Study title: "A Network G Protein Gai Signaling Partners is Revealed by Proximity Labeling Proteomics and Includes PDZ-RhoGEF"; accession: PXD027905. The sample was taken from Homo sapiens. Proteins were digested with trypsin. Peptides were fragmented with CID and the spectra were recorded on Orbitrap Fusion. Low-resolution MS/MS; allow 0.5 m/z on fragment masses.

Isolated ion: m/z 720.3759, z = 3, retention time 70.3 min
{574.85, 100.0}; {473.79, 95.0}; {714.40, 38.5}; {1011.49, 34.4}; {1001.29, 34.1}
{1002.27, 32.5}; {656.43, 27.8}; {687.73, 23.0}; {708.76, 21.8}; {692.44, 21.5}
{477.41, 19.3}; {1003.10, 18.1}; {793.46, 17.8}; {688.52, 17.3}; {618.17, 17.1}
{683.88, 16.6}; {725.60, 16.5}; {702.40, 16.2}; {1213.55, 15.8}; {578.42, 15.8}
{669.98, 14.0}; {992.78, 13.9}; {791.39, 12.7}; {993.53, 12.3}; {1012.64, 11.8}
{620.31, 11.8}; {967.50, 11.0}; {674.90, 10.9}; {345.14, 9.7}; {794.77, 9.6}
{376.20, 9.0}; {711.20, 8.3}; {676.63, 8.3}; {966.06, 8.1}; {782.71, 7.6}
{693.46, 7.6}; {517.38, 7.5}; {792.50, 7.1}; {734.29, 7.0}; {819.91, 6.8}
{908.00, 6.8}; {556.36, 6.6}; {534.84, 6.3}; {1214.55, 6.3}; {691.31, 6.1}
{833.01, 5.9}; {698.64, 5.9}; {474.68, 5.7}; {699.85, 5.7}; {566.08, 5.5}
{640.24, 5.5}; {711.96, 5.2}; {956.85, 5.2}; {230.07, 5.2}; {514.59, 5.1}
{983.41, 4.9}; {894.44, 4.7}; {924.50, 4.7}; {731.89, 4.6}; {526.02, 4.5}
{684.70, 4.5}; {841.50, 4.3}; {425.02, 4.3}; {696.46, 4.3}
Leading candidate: [+229.1629]-DK[+229.1629]EDSDSMTNTTK[+229.1629]
Confidence in the match: very high, 99%
PTMs: a TMT 6/10/11-plex tag on the N-terminus, a TMT 6/10/11-plex tag on K2 and a TMT 6/10/11-plex tag on K13 | Theoretical neutral mass: 2158.1032 Da | Explained intensity: 55% | Bond coverage: 11 of 12 | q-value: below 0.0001 | From protein: Protein AHNAK2 (AHNAK2, Q8IVF2) | Protein's organism: Homo sapiens | Measured neutral mass: 2158.106 Da | Residues the ladder does not order: E3-D4
Fragment ions: 376.20 (y1), 477.41 (y2), 578.42 (y3), 692.44 (y4), 793.46 (y5), 924.50 (y6), 1011.49 (y7), 1213.55 (y9), 908.00 (y12++), 345.14 (b1), 702.40 (b2), 473.79 (b4++), 517.38 (b5++), 574.85 (b6++), 618.17 (b7++), 683.88 (b8++), 734.29 (b9++), 791.39 (b10++), 674.90 (b8-H2O++), 833.01 (b11-H2O++), 714.40 (precursor-H2O+++), 693.46 (y4 13C), 1012.64 (y7 13C), 1214.55 (y9 13C)